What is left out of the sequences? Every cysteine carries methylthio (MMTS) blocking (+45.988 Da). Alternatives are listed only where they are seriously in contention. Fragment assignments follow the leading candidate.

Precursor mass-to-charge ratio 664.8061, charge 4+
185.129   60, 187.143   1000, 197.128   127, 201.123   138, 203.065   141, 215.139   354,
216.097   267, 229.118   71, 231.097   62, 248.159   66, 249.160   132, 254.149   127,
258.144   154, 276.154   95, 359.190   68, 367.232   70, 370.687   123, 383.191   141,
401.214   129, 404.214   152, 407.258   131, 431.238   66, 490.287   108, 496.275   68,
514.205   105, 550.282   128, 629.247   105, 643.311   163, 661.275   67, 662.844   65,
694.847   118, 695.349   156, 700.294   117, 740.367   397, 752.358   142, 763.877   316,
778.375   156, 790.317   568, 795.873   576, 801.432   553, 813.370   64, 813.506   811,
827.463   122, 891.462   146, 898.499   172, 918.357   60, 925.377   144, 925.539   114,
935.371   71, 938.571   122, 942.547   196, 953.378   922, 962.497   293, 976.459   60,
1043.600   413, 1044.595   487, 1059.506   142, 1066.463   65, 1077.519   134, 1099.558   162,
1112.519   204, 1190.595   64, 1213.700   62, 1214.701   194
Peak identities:
y2: 276.154
y3: 404.214
y6: 778.375
y7: 891.462
y8: 962.497
y9: 1099.558
y9^2: 550.282
y12^2: 694.847
y13^2: 752.358
y14^2: 795.873
b5: 514.205
b6: 661.275
b7: 790.317
b8: 953.378
b9: 1066.463
y2-18: 258.144
y7-64: 827.463
y8-64: 898.499
y12-64^2: 662.844
y14-64^2: 763.877
b8-18: 935.371
y12^2 isotope: 695.349
Best candidate: GSTMHFEYISDSTTHALM(+15.99)NLQEK - confident
Modifications: oxidation on M18
Explained intensity: 37%
Bonds covered: 13 of 22
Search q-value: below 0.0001
Taxon: Saccharomyces cerevisiae
Measured neutral mass: 2655.195 Da
Residues whose order the peaks leave open: G1-H5, S12-T14, M18-L20, E22-K23
Likely co-fragmented peptide: LGITEPIIIETK (2+, m/z 663.90): y2 248.159, y4 490.287, y7 813.506, y8 942.547, y9 1043.600, y11 1213.700

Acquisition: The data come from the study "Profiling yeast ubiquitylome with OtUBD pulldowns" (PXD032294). Sample source (organism): Saccharomyces cerevisiae. The study tests an affinity resin built from a high-affinity ubiquitin-binding domain (OtUBD) for enriching ubiquitylated proteins from budding yeast lysates. One experiment compares OtUBD resin with a control resin under native and denaturing lysis. A second compares OtUBD-enriched ubiquitylomes of wild-type yeast with E3 ligase deletion strains (bre1Δ, pib1Δ) by label-free quantitation. Conditions of this sample: material: whole cell lysate, affinity pulldown eluate; medium: YPD; time: mid-exponential phase. The enzyme used for digestion was trypsin. Spectra from Q Exactive.